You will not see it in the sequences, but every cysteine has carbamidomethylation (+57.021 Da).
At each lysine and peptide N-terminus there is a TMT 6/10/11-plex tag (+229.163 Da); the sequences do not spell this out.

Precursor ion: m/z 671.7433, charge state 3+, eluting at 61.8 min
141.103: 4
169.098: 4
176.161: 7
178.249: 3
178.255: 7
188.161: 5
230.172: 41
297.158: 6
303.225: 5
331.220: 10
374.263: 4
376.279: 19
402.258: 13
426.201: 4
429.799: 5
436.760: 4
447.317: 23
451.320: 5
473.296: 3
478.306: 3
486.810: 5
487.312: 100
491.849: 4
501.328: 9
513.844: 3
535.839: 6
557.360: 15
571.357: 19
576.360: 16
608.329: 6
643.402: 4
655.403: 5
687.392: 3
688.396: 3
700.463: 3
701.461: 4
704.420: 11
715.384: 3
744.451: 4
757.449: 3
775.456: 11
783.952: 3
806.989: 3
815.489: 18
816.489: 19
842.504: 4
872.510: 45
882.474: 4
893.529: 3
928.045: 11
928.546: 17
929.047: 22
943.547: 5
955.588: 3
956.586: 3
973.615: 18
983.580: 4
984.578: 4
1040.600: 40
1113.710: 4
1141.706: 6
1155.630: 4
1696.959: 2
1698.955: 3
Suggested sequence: TAVKDPAPAQEAK, very strong, 99%
Monoisotopic mass: 2012.1875 Da | Mass error: +10.2 ppm | Cleavages seen: 12 of 12 | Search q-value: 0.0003 | Measured neutral mass: 2012.208 Da | Termini: one end was not made by the enzyme
Interpreted peaks: 141.103 = int. PA-CO | 169.098 = int. PA | 230.172 = intact tag | 297.158 = int. PAQ | 303.225 = a1 | 331.220 = b1 | 374.263 = a2 | 376.279 = y1 | 402.258 = b2 | 426.201 = int. PAQE | 429.799 = b4^2+ | 436.760 = y6^2+ | 447.317 = y2 | 473.296 = int. KD | 478.306 = b5-H2O^2+ | 487.312 = b5^2+ | 501.328 = b3 | 535.839 = b6^2+ | 571.357 = b7^2+ | 576.360 = y3 | 643.402 = int. AVKD | 655.403 = b9^2+ | 687.392 = y4-NH3 | 704.420 = y4 | 757.449 = y5-H2O | 775.456 = y5 | 783.952 = b11^2+ | 872.510 = y6 | 943.547 = y7 | 956.586 = b5-NH3 | 973.615 = b5 | 1040.600 = y8 | 1113.710 = a7 | 1141.706 = b7 | 1155.630 = y9

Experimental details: The sample analysed here came from Desulfitobacterium hafniense DCB-2. Recorded for this sample: strain: DCB-2; material: cells; extract: OFF-Gel peptide fraction; fraction: 04. Protease for the digest: trypsin. Instrument = Orbitrap Fusion Lumos; fragmentation = HCD.